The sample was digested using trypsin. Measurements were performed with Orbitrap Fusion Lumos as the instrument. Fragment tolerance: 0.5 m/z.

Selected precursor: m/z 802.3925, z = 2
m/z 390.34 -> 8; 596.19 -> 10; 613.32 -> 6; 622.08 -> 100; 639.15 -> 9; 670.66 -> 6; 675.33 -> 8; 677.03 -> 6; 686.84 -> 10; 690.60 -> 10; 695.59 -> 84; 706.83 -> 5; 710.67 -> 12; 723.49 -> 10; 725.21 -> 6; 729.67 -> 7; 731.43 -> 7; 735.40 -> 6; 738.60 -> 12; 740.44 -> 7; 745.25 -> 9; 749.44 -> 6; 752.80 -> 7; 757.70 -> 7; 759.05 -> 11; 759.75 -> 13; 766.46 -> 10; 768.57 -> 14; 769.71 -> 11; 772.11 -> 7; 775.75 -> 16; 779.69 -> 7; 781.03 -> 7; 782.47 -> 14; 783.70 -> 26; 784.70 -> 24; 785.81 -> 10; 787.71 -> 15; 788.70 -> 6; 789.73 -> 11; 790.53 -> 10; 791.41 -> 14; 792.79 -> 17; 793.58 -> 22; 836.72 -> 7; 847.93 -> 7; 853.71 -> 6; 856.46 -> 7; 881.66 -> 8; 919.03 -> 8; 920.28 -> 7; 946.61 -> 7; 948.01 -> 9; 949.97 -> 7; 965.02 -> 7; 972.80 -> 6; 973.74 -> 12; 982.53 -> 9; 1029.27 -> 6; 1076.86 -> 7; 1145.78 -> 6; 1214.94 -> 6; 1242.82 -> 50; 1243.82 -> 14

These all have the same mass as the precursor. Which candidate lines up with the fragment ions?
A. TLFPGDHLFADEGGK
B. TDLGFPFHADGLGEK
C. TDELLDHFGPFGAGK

Choice A (TLFPGDHLFADEGGK). Matched b and y ions: 12 for A, 2 for B and 4 for C.

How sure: 0.99
Peak assignments: y4 390.34, y7 723.49, y8 836.72, y9 973.74, y11 1145.78, y12 1242.82, y12^2+ 622.08, y13^2+ 695.59, b7 768.57, b8 881.66, b11 1214.94, a8 853.71, parent-18^2+ 793.58, y12 isotope 1243.82